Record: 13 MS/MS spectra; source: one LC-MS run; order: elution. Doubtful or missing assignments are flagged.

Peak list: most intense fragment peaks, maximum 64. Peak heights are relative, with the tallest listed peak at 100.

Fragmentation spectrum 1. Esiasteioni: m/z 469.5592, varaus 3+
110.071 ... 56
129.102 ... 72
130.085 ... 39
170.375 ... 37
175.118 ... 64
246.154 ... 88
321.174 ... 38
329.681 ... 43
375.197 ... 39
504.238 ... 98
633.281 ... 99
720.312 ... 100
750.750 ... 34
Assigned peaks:
m/z 175.12: y1 +R
m/z 246.15: y2 +A
m/z 375.20: y3 +E
m/z 504.24: y4 +E
m/z 633.28: y5 +E
m/z 720.31: y6 +S
Ranked matches: {"QRKDSASEEEAR at M+1": "secure"}

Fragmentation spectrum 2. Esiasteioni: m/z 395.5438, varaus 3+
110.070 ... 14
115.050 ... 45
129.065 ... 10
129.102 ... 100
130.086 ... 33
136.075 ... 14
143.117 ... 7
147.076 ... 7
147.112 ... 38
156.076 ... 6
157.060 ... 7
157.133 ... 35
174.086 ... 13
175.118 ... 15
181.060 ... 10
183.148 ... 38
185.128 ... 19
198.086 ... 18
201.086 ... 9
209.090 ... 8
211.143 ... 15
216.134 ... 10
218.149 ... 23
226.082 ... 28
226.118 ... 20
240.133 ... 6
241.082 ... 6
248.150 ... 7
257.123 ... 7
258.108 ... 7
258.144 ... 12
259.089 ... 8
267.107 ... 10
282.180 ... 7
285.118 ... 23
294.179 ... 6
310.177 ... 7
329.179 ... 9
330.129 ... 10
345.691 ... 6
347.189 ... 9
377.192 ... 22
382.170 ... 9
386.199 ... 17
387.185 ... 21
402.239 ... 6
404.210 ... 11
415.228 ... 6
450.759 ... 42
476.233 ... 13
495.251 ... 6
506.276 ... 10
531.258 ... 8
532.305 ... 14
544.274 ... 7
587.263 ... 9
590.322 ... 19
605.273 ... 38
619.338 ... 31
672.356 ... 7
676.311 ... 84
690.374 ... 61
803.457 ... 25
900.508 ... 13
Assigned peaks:
m/z 147.11: y1 +K
m/z 404.21: y3 +QE
m/z 532.31: y4 +K
m/z 619.34: y5 +S
m/z 690.37: y6 +A
m/z 345.69: y6(2+)
m/z 803.46: y7 +L
m/z 900.51: y8 +P
m/z 450.76: y8(2+)
m/z 157.06: b2 +S[-18.0106]S
m/z 285.12: b3 +Q
m/z 382.17: b4 +P
m/z 495.25: b5 +L
m/z 129.10: y1-H2O
m/z 130.09: y1-NH3
m/z 258.14: y2-H2O
m/z 386.20: y3-H2O
m/z 387.19: y3-NH3
m/z 506.28: y9-NH3(2+)
m/z 267.11: b3-H2O
m/z 129.07: a2
m/z 257.12: a3
m/z 282.18: internal-PLA
m/z 415.23: internal-ASKQ
Ranked matches: {"S[-18.0106]SQPLASKQEK": "uncertain", "SS[-18.0106]QPLASKQEK": "uncertain"}

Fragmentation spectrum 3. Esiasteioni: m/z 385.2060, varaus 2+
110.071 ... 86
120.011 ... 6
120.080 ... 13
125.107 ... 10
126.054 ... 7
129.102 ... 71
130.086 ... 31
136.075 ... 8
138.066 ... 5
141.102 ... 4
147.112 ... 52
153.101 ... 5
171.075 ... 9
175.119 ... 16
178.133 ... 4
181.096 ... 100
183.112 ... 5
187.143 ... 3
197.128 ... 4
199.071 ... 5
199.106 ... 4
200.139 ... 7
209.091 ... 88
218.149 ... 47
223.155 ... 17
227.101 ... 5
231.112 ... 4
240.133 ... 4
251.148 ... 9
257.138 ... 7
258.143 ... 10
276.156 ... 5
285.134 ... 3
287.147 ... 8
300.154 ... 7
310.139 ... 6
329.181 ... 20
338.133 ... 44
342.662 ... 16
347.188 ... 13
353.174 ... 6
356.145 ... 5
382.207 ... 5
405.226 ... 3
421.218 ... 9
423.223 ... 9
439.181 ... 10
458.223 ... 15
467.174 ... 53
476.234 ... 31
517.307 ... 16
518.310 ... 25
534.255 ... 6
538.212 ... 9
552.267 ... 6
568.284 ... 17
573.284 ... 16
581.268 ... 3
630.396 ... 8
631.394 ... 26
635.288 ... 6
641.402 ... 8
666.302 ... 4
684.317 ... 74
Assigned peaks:
m/z 147.11: y1 +K
m/z 218.15: y2 +A
m/z 347.19: y3 +E
m/z 476.23: y4 +E
m/z 573.28: y5 +P
m/z 287.15: y5(2+)
m/z 197.13: b2 +IT[-18.0106]
m/z 423.22: b4 +PE
m/z 552.27: b5 +E
m/z 129.10: y1-H2O
m/z 130.09: y1-NH3
m/z 200.14: y2-H2O
m/z 329.18: y3-H2O
m/z 458.22: y4-H2O
m/z 534.26: b5-H2O
m/z 310.14: internal-T[-18.0106]PE
m/z 338.13: internal-PEE-H2O
m/z 356.15: internal-PEE
m/z 439.18: internal-T[-18.0106]PEE
Ranked matches: {"IT[-18.0106]PEEAK": "probable"}

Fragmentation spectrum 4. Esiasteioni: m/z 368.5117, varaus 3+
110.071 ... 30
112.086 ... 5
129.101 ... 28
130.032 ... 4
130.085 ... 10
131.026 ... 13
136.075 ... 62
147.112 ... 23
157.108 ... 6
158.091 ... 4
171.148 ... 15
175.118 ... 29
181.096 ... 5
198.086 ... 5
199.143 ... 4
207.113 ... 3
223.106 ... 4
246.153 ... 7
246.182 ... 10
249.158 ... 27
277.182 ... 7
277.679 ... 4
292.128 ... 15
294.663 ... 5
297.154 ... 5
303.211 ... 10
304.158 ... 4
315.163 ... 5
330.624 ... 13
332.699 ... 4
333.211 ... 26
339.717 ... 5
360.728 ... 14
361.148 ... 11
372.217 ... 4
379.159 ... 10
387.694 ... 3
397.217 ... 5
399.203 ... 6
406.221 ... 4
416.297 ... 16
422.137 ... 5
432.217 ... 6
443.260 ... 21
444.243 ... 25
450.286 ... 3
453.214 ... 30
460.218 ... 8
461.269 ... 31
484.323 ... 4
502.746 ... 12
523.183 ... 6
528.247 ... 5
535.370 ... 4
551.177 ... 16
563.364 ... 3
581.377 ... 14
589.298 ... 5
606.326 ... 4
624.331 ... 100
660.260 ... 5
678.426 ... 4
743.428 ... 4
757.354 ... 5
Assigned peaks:
m/z 175.12: y1 +R
m/z 303.21: y2 +K
m/z 416.30: y3 +L
m/z 277.18: y4(2+) +H
m/z 332.70: y5(2+) +E[-18.0106]
m/z 397.22: y6(2+) +E
m/z 551.18: b4
m/z 157.11: y1-H2O
m/z 158.09: y1-NH3
m/z 422.14: b3-H2O
m/z 523.18: a4
m/z 110.07: immonium H
m/z 112.09: immonium R-NH3
m/z 136.08: immonium Y
Ranked matches: {"M[+15.9949]YEE[-18.0106]HLKR": "uncertain", "M[+15.9949]YE[-18.0106]EHLKR": "outside chance"}

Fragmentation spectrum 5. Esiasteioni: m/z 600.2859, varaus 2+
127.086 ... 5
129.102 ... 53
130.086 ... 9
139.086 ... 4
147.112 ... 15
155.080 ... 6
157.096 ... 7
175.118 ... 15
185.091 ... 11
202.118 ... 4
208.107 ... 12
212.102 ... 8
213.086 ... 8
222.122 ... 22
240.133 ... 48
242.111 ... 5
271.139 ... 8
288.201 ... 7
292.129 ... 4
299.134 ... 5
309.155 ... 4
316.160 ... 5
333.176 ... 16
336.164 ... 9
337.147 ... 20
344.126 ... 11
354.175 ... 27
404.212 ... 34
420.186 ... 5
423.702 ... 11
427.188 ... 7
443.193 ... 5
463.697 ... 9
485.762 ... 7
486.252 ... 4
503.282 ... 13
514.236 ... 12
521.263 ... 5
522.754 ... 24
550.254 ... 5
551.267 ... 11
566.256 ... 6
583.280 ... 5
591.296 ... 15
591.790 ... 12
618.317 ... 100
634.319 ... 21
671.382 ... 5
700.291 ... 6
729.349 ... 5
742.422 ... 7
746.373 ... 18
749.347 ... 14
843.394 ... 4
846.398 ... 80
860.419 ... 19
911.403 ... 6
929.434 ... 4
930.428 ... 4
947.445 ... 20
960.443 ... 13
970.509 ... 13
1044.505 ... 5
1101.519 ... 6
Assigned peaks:
m/z 147.11: y1 +K
m/z 333.18: y3 +GE
m/z 404.21: y4 +A
m/z 503.28: y5 +V
m/z 634.32: y6 +M
m/z 749.35: y7 +D
m/z 846.40: y8 +P
m/z 423.70: y8(2+)
m/z 960.44: y9 +N
m/z 240.13: b2 +[-18.0106]-EK
m/z 354.18: b3 +N
m/z 566.26: b5 +PD
m/z 129.10: y1-H2O
m/z 130.09: y1-NH3
m/z 486.25: y5-NH3
m/z 222.12: b2-H2O
m/z 336.16: b3-H2O
m/z 337.15: b3-NH3
m/z 185.09: internal-PD-CO
m/z 212.10: internal-NP
m/z 213.09: internal-PD
m/z 344.13: internal-PDM
m/z 443.19: internal-PDMV
Ranked matches: {"[-18.0106]-EKNPDMVAGEK": "favoured"}

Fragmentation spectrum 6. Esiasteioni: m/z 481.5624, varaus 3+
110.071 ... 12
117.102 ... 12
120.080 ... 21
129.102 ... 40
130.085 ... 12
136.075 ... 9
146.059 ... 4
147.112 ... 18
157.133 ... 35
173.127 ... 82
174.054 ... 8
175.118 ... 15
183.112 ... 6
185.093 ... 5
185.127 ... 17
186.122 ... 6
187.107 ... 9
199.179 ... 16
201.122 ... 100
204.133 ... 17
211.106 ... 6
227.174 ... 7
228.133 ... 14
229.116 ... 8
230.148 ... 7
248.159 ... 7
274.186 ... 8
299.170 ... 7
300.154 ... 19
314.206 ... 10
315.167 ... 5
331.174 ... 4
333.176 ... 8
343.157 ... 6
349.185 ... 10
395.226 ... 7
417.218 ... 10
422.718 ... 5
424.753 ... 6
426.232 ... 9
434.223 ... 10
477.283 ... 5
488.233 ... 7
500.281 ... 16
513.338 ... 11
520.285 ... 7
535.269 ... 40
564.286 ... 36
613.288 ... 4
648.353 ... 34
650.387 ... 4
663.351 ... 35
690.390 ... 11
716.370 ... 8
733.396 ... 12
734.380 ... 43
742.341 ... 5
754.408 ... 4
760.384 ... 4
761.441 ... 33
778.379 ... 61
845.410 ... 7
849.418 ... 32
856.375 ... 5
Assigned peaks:
m/z 147.11: y1 +K
m/z 248.16: y2 +T
m/z 395.23: y3 +F
m/z 613.29: y4 +W[+31.9898]
m/z 742.34: y5 +E
m/z 856.38: y6 +N
m/z 230.15: b2 +TK
m/z 488.23: b4 +EE
m/z 129.10: y1-H2O
m/z 130.09: y1-NH3
m/z 120.08: immonium F
Ranked matches: {"TKEEVNEW[+31.9898]FTK": "uncertain"}

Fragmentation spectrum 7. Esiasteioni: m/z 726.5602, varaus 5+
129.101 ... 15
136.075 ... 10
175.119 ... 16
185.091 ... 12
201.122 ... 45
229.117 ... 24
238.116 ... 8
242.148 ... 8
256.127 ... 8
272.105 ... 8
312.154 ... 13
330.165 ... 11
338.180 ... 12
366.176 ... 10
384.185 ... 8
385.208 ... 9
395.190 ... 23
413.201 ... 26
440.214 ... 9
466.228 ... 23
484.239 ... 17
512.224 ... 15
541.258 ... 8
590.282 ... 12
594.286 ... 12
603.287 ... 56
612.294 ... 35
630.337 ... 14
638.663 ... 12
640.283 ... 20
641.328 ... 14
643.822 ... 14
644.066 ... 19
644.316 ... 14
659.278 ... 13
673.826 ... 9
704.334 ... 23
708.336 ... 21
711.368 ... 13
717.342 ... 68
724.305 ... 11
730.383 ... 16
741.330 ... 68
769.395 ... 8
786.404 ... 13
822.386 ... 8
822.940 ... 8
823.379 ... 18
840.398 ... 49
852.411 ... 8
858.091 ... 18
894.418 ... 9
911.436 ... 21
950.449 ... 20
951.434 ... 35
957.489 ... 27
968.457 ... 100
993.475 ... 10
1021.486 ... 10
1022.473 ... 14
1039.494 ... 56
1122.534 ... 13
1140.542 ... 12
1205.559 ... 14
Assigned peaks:
m/z 730.38: y14(2+)
m/z 822.94: y16(2+) +GK
m/z 957.49: y19(2+) +PGN[+0.9840]
m/z 638.66: y19(3+)
m/z 858.09: y25(3+)
m/z 242.15: b3 +GAL
m/z 129.10: y1-H2O
Ranked matches: {"GALTGGTEVSALPC[+71.0371]TTNAPGN[+0.9840]GKPVGSPHVVTSHQSK": "uncertain"}

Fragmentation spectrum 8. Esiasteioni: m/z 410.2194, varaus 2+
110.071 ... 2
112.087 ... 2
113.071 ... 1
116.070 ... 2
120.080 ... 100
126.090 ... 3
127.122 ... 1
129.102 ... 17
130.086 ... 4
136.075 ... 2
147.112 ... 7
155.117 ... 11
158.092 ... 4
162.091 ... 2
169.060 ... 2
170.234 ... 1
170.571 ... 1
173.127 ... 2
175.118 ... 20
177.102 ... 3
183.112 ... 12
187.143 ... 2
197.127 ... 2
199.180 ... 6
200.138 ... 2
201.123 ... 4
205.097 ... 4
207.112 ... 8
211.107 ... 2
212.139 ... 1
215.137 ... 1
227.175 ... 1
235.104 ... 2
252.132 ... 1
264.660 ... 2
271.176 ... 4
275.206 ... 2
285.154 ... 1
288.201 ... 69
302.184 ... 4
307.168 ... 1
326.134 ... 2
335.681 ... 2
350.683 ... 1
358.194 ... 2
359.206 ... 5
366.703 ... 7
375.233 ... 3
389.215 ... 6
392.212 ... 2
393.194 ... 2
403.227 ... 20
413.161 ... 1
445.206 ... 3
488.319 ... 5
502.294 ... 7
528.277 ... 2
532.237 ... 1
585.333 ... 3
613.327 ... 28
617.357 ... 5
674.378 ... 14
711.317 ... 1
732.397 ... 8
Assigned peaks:
m/z 175.12: y1 +R
m/z 288.20: y2 +I
m/z 403.23: y3 +D
m/z 502.29: y4 +V
m/z 585.33: y5 +T[-18.0106]
m/z 732.40: y6 +F
m/z 366.70: y6(2+)
m/z 235.10: b2 +SF
m/z 532.24: b5 +T[-18.0106]VD
m/z 158.09: y1-NH3
m/z 271.18: y2-NH3
m/z 358.19: y6-NH3(2+)
m/z 207.11: a2
m/z 155.12: internal-T[-18.0106]V-CO
m/z 183.11: internal-T[-18.0106]V
m/z 445.21: internal-FT[-18.0106]VD
m/z 112.09: immonium R-NH3
m/z 120.08: immonium F
Ranked matches: {"SFT[-18.0106]VDIR": "probable"}

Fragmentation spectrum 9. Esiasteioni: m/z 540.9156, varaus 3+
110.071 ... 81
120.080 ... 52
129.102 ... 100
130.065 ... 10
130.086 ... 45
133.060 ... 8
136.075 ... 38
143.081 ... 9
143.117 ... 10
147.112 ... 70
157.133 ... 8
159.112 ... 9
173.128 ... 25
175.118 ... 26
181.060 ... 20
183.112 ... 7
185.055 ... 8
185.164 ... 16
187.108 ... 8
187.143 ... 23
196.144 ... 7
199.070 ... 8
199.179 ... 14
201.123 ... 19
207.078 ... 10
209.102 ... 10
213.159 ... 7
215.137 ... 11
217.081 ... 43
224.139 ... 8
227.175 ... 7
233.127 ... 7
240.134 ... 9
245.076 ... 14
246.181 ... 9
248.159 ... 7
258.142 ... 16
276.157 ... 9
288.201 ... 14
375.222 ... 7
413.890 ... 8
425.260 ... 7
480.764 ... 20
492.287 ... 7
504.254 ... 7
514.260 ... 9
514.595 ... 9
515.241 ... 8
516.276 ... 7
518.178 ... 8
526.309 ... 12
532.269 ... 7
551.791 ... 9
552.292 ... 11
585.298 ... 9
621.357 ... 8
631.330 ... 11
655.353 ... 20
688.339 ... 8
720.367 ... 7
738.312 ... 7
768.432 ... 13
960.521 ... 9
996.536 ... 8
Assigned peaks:
m/z 147.11: y1 +K
m/z 276.16: y2 +E
m/z 375.22: y3 +V
m/z 621.36: y5 +FV
m/z 551.79: y9(2+)
m/z 688.34: y12(2+) +DSA
m/z 245.08: b2 +DE
m/z 518.18: b5 +DSA
m/z 129.10: y1-H2O
m/z 130.09: y1-NH3
m/z 258.14: y2-H2O
m/z 217.08: a2
m/z 110.07: immonium H
m/z 120.08: immonium F
m/z 552.29: y9(2+) 13C
Ranked matches: {"DEDSAGC[+71.0371]HLFVVEK at M+1": "favoured"}

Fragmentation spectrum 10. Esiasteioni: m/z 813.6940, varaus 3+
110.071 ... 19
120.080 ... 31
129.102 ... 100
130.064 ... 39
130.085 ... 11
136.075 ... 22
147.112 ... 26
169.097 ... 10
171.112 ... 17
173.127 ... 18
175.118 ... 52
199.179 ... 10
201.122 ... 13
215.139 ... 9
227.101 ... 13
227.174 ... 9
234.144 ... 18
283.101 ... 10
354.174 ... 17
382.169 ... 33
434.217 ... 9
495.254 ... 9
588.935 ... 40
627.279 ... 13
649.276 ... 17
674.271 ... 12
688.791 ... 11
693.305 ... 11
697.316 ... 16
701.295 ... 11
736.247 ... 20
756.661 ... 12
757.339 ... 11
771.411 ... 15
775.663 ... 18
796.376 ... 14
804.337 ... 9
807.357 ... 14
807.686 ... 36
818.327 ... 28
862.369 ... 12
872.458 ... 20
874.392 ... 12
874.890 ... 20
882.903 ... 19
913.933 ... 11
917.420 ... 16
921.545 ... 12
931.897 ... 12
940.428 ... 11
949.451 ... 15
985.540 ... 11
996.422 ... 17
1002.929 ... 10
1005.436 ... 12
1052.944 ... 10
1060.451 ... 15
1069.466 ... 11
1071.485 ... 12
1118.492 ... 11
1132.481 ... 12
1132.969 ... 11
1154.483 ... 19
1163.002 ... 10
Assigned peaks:
m/z 175.12: y1 +R
m/z 434.22: y3 +MQ
m/z 697.32: y10(2+)
m/z 882.90: y13(2+) +LEE
m/z 940.43: y14(2+) +D
m/z 756.66: y17(3+) +MQE
m/z 1163.00: y18(2+) +G
m/z 775.66: y18(3+)
m/z 171.11: b2 +LG
m/z 674.27: b6
m/z 1002.93: b16(2+)
m/z 1132.48: b18(2+) +MQ
m/z 874.39: y13-NH3(2+)
m/z 931.90: y14-NH3(2+)
m/z 996.42: y15-NH3(2+)
m/z 1060.45: y16-NH3(2+)
m/z 1154.48: y18-NH3(2+)
m/z 807.36: precursor-H2O(3+)
m/z 807.69: precursor-NH3(3+)
m/z 874.89: y13-NH3(2+) 13C
Ranked matches: {"LGMQEDLEEMRREEEEMQR at M+1": "probable"}

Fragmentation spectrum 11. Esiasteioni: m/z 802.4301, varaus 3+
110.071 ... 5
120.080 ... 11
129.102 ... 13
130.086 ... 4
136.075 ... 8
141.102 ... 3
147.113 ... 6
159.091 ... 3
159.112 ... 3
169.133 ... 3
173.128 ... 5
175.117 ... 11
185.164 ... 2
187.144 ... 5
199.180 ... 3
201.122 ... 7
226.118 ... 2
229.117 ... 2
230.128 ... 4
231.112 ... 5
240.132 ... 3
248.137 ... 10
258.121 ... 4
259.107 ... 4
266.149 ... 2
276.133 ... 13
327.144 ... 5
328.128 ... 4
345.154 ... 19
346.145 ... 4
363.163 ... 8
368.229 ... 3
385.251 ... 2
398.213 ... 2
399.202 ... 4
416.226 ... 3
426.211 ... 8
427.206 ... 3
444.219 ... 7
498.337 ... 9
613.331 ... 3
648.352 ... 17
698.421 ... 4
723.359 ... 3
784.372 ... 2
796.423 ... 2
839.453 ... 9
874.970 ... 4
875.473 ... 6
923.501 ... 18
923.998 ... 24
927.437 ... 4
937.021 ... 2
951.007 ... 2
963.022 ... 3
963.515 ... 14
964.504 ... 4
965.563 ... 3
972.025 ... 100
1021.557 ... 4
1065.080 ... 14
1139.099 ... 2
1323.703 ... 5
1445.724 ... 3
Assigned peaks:
m/z 175.12: y1 +R
m/z 385.25: y3 +PL
m/z 498.34: y4 +I
m/z 698.42: y6 +AE
m/z 965.56: y9 +PAV
m/z 1323.70: y12 +PSC[+71.0371]
m/z 839.45: y15(2+) +PTR
m/z 874.97: y16(2+) +A
m/z 923.50: y17(2+) +P
m/z 972.03: y18(2+) +P
m/z 1021.56: y19(2+) +V
m/z 1065.08: y20(2+) +S
m/z 276.13: b2 +QF
m/z 363.16: b3 +S
m/z 368.23: y3-NH3
m/z 963.02: y18-H2O(2+)
m/z 963.52: y18-NH3(2+)
m/z 258.12: b2-H2O
m/z 259.11: b2-NH3
m/z 345.15: b3-H2O
m/z 444.22: b4-H2O
m/z 248.14: a2
m/z 796.42: precursor-NH3(3+)
m/z 266.15: internal-PPA
m/z 120.08: immonium F
m/z 875.47: y16(2+) 13C
m/z 924.00: y17(2+) 13C
Ranked matches: {"QFSVPPAPTRPSC[+71.0371]PAVAEIPLR at M+1": "probable"}

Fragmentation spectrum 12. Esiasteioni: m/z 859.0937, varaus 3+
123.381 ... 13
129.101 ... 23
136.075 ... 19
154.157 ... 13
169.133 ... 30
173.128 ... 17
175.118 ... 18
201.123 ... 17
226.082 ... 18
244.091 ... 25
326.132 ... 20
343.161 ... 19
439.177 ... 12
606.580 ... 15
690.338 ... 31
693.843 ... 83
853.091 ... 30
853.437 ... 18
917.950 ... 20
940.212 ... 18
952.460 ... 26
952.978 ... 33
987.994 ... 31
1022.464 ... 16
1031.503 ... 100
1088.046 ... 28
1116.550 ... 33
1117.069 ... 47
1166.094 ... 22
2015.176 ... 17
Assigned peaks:
m/z 175.12: y1 +R
m/z 690.34: y6
m/z 693.84: y12(2+)
m/z 952.46: y17(2+)
m/z 987.99: y18(2+) +A
m/z 1031.50: y19(2+) +S
m/z 1088.05: y20(2+) +I
m/z 1116.55: y21(2+) +G
m/z 1166.09: y22(2+) +V
m/z 244.09: b2 +QD
m/z 343.16: b3 +V
m/z 226.08: b2-H2O
m/z 326.13: b3-NH3
m/z 853.09: precursor-NH3(3+)
m/z 173.13: internal-IS-CO
m/z 201.12: internal-IS
Ranked matches: {"QDVGISAAFLADVRPQTDGC[+71.0371]NGLR at M+1": "probable"}

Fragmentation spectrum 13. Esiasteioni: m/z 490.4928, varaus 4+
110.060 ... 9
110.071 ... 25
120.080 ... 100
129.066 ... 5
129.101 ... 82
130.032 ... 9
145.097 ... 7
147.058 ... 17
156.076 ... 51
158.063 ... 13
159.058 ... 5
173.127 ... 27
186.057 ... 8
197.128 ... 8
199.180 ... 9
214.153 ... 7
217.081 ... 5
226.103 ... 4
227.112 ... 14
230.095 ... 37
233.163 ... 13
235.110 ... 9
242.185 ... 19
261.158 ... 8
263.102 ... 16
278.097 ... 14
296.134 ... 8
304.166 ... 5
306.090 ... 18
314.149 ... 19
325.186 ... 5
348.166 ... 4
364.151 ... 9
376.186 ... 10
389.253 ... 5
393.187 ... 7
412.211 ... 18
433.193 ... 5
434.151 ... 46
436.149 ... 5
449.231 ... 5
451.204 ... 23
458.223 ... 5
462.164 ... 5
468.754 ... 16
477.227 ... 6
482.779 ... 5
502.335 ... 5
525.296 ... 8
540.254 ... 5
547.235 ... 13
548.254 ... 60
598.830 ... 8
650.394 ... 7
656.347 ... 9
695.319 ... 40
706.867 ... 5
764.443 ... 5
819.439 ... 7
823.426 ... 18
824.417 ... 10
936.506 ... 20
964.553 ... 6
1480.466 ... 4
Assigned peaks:
m/z 156.08: y1 +H
m/z 227.11: y2 +A
m/z 314.15: y3 +S
m/z 451.20: y4 +H
m/z 226.10: y4(2+)
m/z 548.25: y5 +P
m/z 695.32: y6 +F
m/z 348.17: y6(2+)
m/z 823.43: y7 +K
m/z 412.21: y7(2+)
m/z 936.51: y8 +L
m/z 468.75: y8(2+)
m/z 525.30: y9(2+) +I
m/z 598.83: y10(2+) +F
m/z 656.35: y11(2+) +D
m/z 706.87: y12(2+) +T
m/z 306.09: b2 +C[+71.0371]M
m/z 434.15: b3 +Q
m/z 547.24: b4 +L
m/z 296.13: y3-H2O
m/z 433.19: y4-H2O
m/z 147.06: a1
m/z 278.10: a2
m/z 217.08: internal-TD
m/z 233.16: internal-FI-CO
m/z 242.19: internal-LK
m/z 261.16: internal-FI
m/z 263.10: internal-DF
m/z 364.15: internal-TDF
m/z 376.19: internal-DFI
m/z 389.25: internal-LKF
m/z 393.19: internal-PHSA
m/z 458.22: internal-QLTD
m/z 502.34: internal-FILK
m/z 110.07: immonium H
m/z 120.08: immonium F
Ranked matches: {"C[+71.0371]MQLTDFILKFPHSAH": "probable"}

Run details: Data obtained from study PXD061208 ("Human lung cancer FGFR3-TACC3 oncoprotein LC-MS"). Source species: Homo sapiens. The protein sample was treated with trypsin for digestion. Instrument = Orbitrap Exploris 480; fragmentation = HCD.